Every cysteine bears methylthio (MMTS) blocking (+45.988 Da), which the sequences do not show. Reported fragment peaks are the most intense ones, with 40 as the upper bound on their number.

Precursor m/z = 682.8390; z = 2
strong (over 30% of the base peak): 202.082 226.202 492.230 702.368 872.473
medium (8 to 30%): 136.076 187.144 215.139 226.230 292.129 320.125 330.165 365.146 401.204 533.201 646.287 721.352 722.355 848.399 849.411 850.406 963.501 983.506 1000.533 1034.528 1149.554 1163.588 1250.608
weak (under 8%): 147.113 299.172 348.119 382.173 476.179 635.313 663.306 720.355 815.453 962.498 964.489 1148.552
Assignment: SNYQGLPLPCVK, 99%
Modified residues: only the fixed ones | Molecular formula: C60H97N15O17S2 | Explained intensity: 61% | Protein match: SRSF protein kinase 1 (SRPK1, Q96SB4) | Species: Homo sapiens | Precursor neutral mass: 1363.663 Da
Ion assignments: 147.113 (y1) | 492.230 (y4) | 702.368 (y6) | 815.453 (y7) | 872.473 (y8) | 1000.533 (y9) | 1163.588 (y10) | 202.082 (b2) | 365.146 (b3) | 663.306 (b6) | 983.506 (y9-NH3) | 348.119 (b3-NH3) | 476.179 (b4-NH3) | 533.201 (b5-NH3) | 646.287 (b6-NH3) | 635.313 (a6) | 292.129 (int. YQ) | 299.172 (int. QGL) | 136.076 (Imm-Y)

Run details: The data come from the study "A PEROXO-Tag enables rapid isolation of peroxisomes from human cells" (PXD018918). Organism: Homo sapiens. The study introduces a peroxisome-targeted 3XHA epitope tag (PEROXO-Tag) and an anti-HA immunoprecipitation workflow for rapid isolation of peroxisomes from HEK293T cells, characterised by proteomics. Protease: trypsin. MS/MS acquired on Q Exactive HF-X.